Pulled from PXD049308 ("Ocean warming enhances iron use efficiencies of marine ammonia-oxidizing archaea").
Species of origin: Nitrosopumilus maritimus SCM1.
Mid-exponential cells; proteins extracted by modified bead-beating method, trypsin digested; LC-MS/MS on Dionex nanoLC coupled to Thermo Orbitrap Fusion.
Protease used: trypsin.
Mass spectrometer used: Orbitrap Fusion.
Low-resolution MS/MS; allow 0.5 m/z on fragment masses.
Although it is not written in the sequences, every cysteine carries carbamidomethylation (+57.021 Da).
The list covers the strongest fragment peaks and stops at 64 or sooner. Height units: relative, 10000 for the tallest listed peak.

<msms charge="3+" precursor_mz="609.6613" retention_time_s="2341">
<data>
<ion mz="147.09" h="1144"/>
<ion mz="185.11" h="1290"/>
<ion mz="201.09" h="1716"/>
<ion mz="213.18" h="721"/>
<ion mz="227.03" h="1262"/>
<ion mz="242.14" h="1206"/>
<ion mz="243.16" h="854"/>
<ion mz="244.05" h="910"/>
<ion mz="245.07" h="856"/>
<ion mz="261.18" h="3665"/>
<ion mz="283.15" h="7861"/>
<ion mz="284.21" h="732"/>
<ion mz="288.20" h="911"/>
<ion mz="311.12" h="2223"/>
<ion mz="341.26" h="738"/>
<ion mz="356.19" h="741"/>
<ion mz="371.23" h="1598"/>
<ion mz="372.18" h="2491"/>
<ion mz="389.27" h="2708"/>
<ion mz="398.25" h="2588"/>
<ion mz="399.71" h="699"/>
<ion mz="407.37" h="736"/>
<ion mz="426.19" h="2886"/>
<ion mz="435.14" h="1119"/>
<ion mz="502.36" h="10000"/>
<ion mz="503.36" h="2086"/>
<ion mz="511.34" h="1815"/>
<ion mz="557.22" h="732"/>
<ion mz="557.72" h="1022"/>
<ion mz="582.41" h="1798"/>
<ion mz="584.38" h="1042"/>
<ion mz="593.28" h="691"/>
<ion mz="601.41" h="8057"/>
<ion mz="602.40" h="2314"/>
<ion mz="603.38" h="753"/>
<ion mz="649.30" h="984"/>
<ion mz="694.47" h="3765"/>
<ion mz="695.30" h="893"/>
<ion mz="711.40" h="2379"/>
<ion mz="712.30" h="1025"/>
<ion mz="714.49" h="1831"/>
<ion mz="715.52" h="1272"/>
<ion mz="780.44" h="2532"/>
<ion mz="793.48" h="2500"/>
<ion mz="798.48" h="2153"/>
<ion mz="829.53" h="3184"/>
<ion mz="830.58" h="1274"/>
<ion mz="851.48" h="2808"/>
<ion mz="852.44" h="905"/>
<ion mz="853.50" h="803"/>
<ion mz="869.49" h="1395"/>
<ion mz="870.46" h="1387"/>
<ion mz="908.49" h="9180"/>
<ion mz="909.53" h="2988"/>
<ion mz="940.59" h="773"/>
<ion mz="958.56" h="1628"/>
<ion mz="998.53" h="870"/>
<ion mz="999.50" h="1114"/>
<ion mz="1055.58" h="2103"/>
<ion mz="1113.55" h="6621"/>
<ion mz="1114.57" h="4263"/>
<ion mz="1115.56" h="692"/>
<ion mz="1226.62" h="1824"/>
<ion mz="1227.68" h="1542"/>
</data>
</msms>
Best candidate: FLHIAESAEDLVLQNK
Confidence: secure
Close rivals: -
Bond coverage: 12 of 15 | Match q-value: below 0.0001 | From protein: Vinylacetyl-CoA Delta-isomerase (Nmar_0207, A9A1Y2) | Species: Nitrosopumilus maritimus | Observed mass: 1825.962 Da | Order not shown by the fragments: F1-H3, Q14-N15
Ion assignments: 147.09 -> y1 | 261.18 -> y2 or b2 | 356.19 -> b6^2 | 371.23 -> y3-18 | 372.18 -> y3-17 | 389.27 -> y3 | 398.25 -> b3 | 399.71 -> b7^2 | 435.14 -> b8^2 | 502.36 -> y4 | 503.36 -> y4 M+1 | 511.34 -> b4 | 557.72 -> b10^2 | 582.41 -> b5 | 584.38 -> y5-17 | 601.41 -> y5 | 602.40 -> y5 M+1 | 711.40 -> b6 | 712.30 -> b6 M+1 | 714.49 -> y6 | 780.44 -> b7-18 | 798.48 -> b7 | 829.53 -> y7 | 830.58 -> y7 M+1 | 851.48 -> b8-18 | 852.44 -> b8-18 M+1 | 869.49 -> b8 | 940.59 -> y8-18 | 958.56 -> y8 | 998.53 -> b9 | 1113.55 -> b10 | 1114.57 -> b10 M+1 | 1226.62 -> b11 | 1227.68 -> b11 M+1